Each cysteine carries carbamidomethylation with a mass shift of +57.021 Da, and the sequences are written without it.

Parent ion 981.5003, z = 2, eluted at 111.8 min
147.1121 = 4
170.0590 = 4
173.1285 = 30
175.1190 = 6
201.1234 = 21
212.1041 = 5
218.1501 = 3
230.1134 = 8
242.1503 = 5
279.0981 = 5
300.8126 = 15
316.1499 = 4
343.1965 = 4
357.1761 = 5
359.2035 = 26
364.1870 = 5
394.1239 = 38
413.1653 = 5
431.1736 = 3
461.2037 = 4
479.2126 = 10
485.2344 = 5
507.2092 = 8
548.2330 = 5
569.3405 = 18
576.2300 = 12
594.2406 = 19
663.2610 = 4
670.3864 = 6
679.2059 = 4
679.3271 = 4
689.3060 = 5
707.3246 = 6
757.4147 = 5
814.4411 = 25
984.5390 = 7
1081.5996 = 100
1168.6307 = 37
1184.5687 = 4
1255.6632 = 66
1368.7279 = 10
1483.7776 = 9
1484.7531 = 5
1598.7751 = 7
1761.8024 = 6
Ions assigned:
- 173.1285: a2
- 175.1190: y1
- 201.1234: b2
- 279.0981: int(YD)
- 316.1499: int(DIS)
- 359.2035: y3
- 364.1870: b3
- 394.1239: int(YDD)
- 431.1736: int(DDIS)
- 461.2037: b4-H2O
- 479.2126: b4
- 507.2092: int(IYDD)
- 569.3405: y5
- 576.2300: b5-H2O
- 594.2406: b5
- 670.3864: y6
- 679.3271: a6
- 707.3246: b6
- 757.4147: y7
- 814.4411: y8
- 984.5390: y10
- 1081.5996: y11
- 1168.6307: y12
- 1255.6632: y13
- 1483.7776: y15
Best hit: SIYDDISSPGLGSTPLPSR - probable
Chemical formula: C85H136N22O31
Calculated monoisotopic mass: 1960.9742 Da
Bond coverage: 14 of 18
Protein: Nucleoporin NUP35 (Nup35, Q68FY1)
Protein's organism: Rattus norvegicus
Observed mass: 1960.986 Da
Order not fixed by the main ion series: S1-I2, G10-L11, P15-L16, P17-S18

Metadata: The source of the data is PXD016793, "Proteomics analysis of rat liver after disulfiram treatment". The sample was taken from Rattus norvegicus. Sample details: strain: Sprague-Dawley; material: liver; treatment: none (standard diet alone); dose: 0 mg/kg body weight; medium: standard diet; time: 12 weeks. Digestion of the proteins employed trypsin. Fragmentation: HCD; instrument: Q Exactive.